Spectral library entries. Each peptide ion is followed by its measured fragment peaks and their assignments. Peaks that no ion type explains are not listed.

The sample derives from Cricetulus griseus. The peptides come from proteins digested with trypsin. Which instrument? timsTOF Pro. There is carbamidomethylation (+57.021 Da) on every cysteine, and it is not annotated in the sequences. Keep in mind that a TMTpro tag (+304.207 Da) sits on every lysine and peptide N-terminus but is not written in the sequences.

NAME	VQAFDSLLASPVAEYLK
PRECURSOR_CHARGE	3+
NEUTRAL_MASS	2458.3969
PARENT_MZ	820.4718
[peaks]
	120.082 <100> = immonium F
	136.077 <28> = immonium Y
	397.207 <12> = internal PVAE
	404.282 <8> = b1
	451.318 <30> = y1
	532.343 <24> = b2
	564.402 <35> = y2
	603.377 <51> = b3
	727.464 <32> = y3
	750.447 <30> = b4
	856.507 <27> = y4
	865.472 <26> = b5
	927.545 <34> = y5
	934.492 <62> = b6-H2O
	952.504 <38> = b6
	1047.576 <36> = b7-H2O
	1065.591 <42> = b7
	1123.664 <43> = y7
	1178.673 <18> = b8
	1210.693 <6> = y8
	1249.696 <12> = b9
Posterior probability: 0.99

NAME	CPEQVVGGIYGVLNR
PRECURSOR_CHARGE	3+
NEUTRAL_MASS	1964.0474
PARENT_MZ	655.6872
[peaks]
	136.077 <100> = immonium Y
	158.093 <17> = y1-NH3
	272.136 <5> = y2-NH3
	385.220 <6> = y3-NH3
	402.246 <6> = y3
	437.251 <15> = a1
	465.244 <97> = b1
	558.335 <30> = y5
	663.343 <7> = a3
	691.339 <62> = b3
	721.398 <37> = y6
	791.402 <23> = a4
	819.397 <61> = b4
	834.478 <6> = y7
	891.505 <22> = y8
	918.465 <12> = b5
	948.527 <90> = y9
	1047.591 <36> = y10
Posterior probability: 0.99

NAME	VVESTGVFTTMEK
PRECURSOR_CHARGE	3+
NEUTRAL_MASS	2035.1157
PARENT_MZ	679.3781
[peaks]
	120.082 <100> = immonium F
	305.211 <13> = tag ion
	404.282 <20> = b1
	451.319 <26> = y1
	503.352 <30> = b2
	562.352 <8> = y2-H2O
	580.361 <33> = y2
	701.422 <6> = b4-H2O
	711.398 <19> = y3
	719.421 <17> = b4
	794.439 <5> = y4-H2O
	802.466 <9> = b5-H2O
	812.442 <20> = y4
	820.476 <5> = b5
	859.489 <13> = b6-H2O
	877.491 <59> = b6
	976.558 <23> = b7
	1060.564 <5> = y6
	1325.729 <6> = b10
Posterior probability: 0.99

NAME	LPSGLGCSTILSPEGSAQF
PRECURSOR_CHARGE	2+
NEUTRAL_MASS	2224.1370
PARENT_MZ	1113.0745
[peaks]
	141.067 <3> = internal SA-H2O
	159.078 <11> = internal SA
	166.086 <15> = y1
	200.105 <9> = internal AQ
	227.104 <7> = internal PE
	277.123 <7> = y2-NH3
	365.181 <3> = y3
	371.158 <3> = internal SPEG
	418.295 <18> = b1
	442.194 <5> = internal PEGSA
	509.242 <5> = y5
	570.251 <14> = internal PEGSAQ
	602.383 <3> = b3
	659.397 <6> = b4
	735.330 <100> = y7
	772.492 <9> = b5
	805.342 <3> = y8-NH3
	822.361 <61> = y8
	829.509 <3> = b6
	935.449 <13> = y9
	1076.584 <3> = b8
	1159.614 <9> = b9-H2O
	1177.621 <21> = b9
	1272.684 <26> = b10-H2O
	1290.707 <11> = b10
	1403.788 <24> = b11
	1472.806 <3> = b12-H2O
	1490.820 <22> = b12
	2060.041 <3> = b18
Posterior probability: 0.99

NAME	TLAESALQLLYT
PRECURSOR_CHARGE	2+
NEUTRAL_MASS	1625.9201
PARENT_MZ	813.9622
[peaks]
	101.071 <8> = immonium Q
	136.077 <75> = immonium Y
	719.416 <21> = b4
	788.447 <43> = b5-H2O
	805.457 <7> = precursor-NH3²⁺
	806.456 <25> = b5
	859.490 <39> = b6-H2O
	877.494 <92> = b6
	990.579 <100> = b7
	1100.619 <5> = b8-H2O
	1118.633 <15> = b8
	1231.708 <21> = b9
Posterior probability: 0.99